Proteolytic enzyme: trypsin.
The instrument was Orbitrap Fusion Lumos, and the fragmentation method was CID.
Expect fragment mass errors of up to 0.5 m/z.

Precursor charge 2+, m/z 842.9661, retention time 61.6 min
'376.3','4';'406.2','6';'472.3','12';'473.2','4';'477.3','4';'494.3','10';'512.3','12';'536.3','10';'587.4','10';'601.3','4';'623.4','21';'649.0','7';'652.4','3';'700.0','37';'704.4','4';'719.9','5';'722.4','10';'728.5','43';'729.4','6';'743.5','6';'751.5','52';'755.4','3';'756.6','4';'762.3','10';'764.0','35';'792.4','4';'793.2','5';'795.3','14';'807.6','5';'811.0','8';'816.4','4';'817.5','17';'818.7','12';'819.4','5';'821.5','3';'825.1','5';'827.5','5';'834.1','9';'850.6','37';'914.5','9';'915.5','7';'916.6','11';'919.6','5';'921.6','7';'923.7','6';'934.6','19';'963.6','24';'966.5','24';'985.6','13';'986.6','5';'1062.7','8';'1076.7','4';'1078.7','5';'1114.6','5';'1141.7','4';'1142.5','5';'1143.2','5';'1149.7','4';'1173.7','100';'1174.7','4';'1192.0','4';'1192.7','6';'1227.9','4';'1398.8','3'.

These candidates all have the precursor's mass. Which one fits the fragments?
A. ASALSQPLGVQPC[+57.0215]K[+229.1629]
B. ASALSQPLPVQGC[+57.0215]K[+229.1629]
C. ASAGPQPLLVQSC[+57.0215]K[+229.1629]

Candidate C: ASAGPQPLLVQSC[+57.0215]K[+229.1629]. Matched b and y fragment ions: 7 for A, 6 for B and 19 for C.

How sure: very strong, 99%
Ion assignments: {"y1": 376.3, "y2": 536.3, "y3": 623.4, "y4": 751.5, "y5": 850.6, "y6": 963.6, "y7": 1076.7, "y8": 1173.7, "y8^2": 587.4, "y10": 1398.8, "y10^2": 700.0, "y11^2": 728.5, "y12^2": 764.0, "b6": 512.3, "b8": 722.4, "b10": 934.6, "b11": 1062.7, "b12": 1149.7, "b6-18": 494.3, "b8-18": 704.4, "b9-18": 817.5, "b10-18": 916.6, "p-18^2": 834.1, "y8 isotope": 1174.7}